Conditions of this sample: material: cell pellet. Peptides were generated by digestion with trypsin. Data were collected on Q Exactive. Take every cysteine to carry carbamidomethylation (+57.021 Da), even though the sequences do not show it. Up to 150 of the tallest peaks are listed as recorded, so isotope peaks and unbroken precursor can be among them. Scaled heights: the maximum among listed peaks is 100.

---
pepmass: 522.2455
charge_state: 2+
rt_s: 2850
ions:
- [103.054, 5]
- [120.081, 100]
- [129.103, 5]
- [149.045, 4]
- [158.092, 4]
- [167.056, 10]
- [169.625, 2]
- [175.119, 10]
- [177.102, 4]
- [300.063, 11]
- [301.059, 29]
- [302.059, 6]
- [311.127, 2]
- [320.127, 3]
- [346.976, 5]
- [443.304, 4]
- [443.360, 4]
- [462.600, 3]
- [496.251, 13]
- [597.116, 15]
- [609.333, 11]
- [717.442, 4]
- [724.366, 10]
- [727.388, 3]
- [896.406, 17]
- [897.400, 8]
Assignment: FGDDLSSFR
How sure: secure
Next best: -
Theoretical neutral mass: 1042.4720 Da | Cleavages seen: 5 of 8 | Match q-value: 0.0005 | Protein match: Methyl-accepting chemotaxis protein (HMPREF9195_00042, A0AA87THI4) | Residues: 142-150 | Order not shown by the fragments: G2-D3, S6-F8
Assignments: 120.081 F immonium, 158.092 y1-NH3, 175.119 y1, 177.102 a2, 320.127 b3, 496.251 y4, 609.333 y5, 724.366 y6, 896.406 y8